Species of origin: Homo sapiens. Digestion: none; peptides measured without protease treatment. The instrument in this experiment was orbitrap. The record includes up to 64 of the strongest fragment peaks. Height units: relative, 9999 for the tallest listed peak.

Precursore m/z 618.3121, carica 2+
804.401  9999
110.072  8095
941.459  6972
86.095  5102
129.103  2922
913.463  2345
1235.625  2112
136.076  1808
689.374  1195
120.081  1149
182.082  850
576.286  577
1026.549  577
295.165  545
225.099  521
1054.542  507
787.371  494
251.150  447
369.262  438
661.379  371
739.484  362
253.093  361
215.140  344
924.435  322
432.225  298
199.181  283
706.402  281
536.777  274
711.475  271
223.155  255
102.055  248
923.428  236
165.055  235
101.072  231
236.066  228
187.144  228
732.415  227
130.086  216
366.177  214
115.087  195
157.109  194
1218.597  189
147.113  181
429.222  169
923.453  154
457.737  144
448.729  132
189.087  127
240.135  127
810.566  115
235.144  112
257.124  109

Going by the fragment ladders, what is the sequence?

From precursor m/z 618.3121 and charge 2+, the neutral mass comes to 1234.610 Da.

Starting from water plus a proton (19.018), the y series reads from the C-terminus:
y1 182.082: +163.064 = Y
y2 295.165: +113.083 = L/I
y3 432.225: +137.060 = H
Gap between the last y ion and the whole peptide (MH+): 803.39 = an unresolved gap

Reading from the N-terminal end, the b series starts at a proton (1.007):
b ion 429.222: +428.215 = an unresolved gap
b ion 576.286: +147.064 = F
b ion 689.374: +113.088 = L/I
b ion 804.401: +115.027 = D
b ion 941.459: +137.058 = H
b ion 1054.542: +113.083 = L/I
Remainder from the last b ion to MH+ minus water: 163.06 = Y

These singly charged ions give only part of the sequence: {428.215}FLDHLY. Leu and Ile weigh the same, so both are written L.

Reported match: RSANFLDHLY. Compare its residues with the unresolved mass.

428.215: RSAN, 428.213 by calculation
The whole peptide comes to 1234.609 Da, against 1234.610 measured.

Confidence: 0.99
Marked peaks: immonium L/I 86.095, immonium H 110.072, immonium F 120.081, immonium Y 136.076, y1 182.082, internal-HL-CO 223.155, internal-DH-CO 225.099, internal-HL 251.150, internal-DH 253.093, y2 295.165, internal-LDH 366.177, b4 429.222, y3 432.225, b5 576.286, a6 661.379, b6 689.374, b7-NH3 787.371, b7 804.401, a8 913.463, b8-H2O 923.453, b8-NH3 924.435, b8 941.459, a9 1026.549, b9 1054.542, p 1235.625